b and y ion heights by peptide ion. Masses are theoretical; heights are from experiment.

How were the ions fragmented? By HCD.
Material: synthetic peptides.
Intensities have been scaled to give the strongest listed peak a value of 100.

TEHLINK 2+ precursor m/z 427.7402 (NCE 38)
147.113	48	y1
231.098	6	b2
244.166	3	y4^2
261.156	46	y2
312.695	19	y5^2
368.156	100	b3
374.240	23	y3
481.241	25	b4
487.324	19	y4
594.325	3	b5
624.383	9	y5

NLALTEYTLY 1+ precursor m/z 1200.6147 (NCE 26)
228.134	32	b2
295.165	6	y2
299.171	64	b3
396.213	6	y3
412.255	57	b4
513.303	50	b5
559.276	11	y4
642.346	76	b6
688.319	7	y5
789.367	10	y6
805.409	82	b7
902.451	8	y7
906.457	100	b8
1019.541	53	b9

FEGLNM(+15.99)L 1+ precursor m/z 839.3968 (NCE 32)
277.118	50	b2
279.137	54	y2
334.140	100	b3
393.180	89	y3
447.224	12	b4
506.264	3	y4
561.267	16	b5
563.286	11	y5
708.302	12	b6

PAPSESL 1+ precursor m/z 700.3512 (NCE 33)
132.102	2	y1
169.097	12	b2
219.134	8	y2
266.150	3	b3
348.177	5	y3
353.182	4	b4
435.209	6	y4
482.225	9	b5
532.261	100	y5
569.257	6	b6
603.298	13	y6

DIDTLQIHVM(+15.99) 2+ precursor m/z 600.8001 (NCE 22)
166.053	8	y1
229.118	52	b2
265.122	6	y2
344.145	25	b3
378.707	2	y6^2
402.181	29	y3
429.231	2	y7^2
445.193	30	b4
486.745	17	y8^2
515.265	29	y4
543.287	2	y9^2
558.277	15	b5
643.323	53	y5
686.336	9	b6
756.407	34	y6
799.420	7	b7
857.455	32	y7
936.479	3	b8
972.482	100	y8
1035.547	4	b9

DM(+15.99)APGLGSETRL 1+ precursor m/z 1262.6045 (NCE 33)
263.070	5	b2
288.203	13	y2
334.107	8	b3
389.251	100	y3
518.293	13	y4
601.265	5	b6
605.325	5	y5
658.286	5	b7
662.347	10	y6
775.431	5	y7
929.505	41	y9
1000.542	31	y10
1131.510	8	b11
1147.578	77	y11

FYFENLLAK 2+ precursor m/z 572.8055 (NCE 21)
147.113	4	y1
218.150	5	y2
311.139	44	b2
331.234	2	y3
417.740	5	y7^2
444.318	1	y4
458.207	4	b3
499.271	5	y8^2
558.361	5	y5
587.250	1	b4
687.404	15	y6
834.472	100	y7
927.461	1	b7
997.535	10	y8

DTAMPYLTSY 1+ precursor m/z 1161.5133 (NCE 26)
269.113	2	y2
288.119	12	b3
370.161	2	y3
419.159	10	b4
483.245	5	y4
516.212	5	b5
679.276	11	b6
743.361	100	y6
792.360	20	b7
874.401	12	y7
893.407	13	b8
945.439	1	y8
980.439	4	b9

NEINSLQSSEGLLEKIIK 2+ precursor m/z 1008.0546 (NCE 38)
147.113	12	y1
244.093	100	b2
260.197	18	y2
357.177	47	b3
373.281	10	y3
471.220	5	b4
501.376	23	y4
558.252	11	b5
630.419	10	y5
671.336	2	b6
743.503	10	y6
799.394	2	b7
856.587	2	y7
913.608	9	y8
1042.651	5	y9
1129.683	8	y10
1216.715	17	y11
1344.773	7	y12
1457.857	5	y13
1544.889	2	y14
1658.932	4	y15

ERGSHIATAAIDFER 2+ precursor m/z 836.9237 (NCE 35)
175.119	62	y1
286.151	12	b2
304.162	6	y2
343.172	2	b3
376.196	6	b7^2
426.720	8	b8^2
430.204	4	b4
451.230	100	y3
462.238	15	b9^2
497.757	17	b10^2
566.257	6	y4
567.263	10	b5
611.812	15	b12^2
622.325	4	y11^2
679.341	2	y5
680.347	8	b6
750.378	10	y6
751.385	8	b7
772.402	33	y14^2
821.415	10	y7
852.432	4	b8
922.463	19	y8
923.469	8	b9
993.500	50	y9
994.506	21	b10
1106.584	23	y10
1107.591	12	b11
1222.617	56	b12
1243.643	8	y11
1330.675	2	y12
1369.686	4	b13
1387.696	15	y13
1498.729	8	b14

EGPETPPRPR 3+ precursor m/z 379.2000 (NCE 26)
175.119	2	y1
187.071	1	b2
263.166	4	y4^2
272.172	2	y2
284.124	2	b3
311.693	100	y5^2
362.217	76	y6^2
426.738	36	y7^2
475.264	29	y8^2
503.775	11	y9^2
525.326	6	y4
622.378	3	y5